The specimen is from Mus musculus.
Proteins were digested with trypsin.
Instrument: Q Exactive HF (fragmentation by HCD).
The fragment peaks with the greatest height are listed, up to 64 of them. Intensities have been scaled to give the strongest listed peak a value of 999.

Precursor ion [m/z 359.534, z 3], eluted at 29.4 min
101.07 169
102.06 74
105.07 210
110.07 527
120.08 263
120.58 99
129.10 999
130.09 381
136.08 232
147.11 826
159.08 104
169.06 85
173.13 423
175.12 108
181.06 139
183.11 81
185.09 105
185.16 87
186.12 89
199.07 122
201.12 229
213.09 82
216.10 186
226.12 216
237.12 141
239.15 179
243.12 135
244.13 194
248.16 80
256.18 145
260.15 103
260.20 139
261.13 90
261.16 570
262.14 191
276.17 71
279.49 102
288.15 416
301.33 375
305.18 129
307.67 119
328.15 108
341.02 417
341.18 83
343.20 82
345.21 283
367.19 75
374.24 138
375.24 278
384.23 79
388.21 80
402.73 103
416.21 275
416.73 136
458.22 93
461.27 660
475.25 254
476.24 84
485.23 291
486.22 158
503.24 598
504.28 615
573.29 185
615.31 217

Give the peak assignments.
- 147.11: y1 +K
- 261.16: y2 +N
- 374.24: y3 +L
- 461.27: y4 +S
- 288.15: b2 +RM
- 416.21: b3 +Q
- 503.24: b4 +S
- 129.10: y1-H2O
- 130.09: y1-NH3
- 244.13: y2-NH3
- 485.23: b4-H2O
- 243.12: b4-H2O²⁺
- 260.15: a2
- 388.21: a3
- 475.25: a4
- 101.07: imm Q

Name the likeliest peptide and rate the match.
{"RMQSLSLNK": "confident, 99%"}

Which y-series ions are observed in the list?
y1, y2, y3 and y4.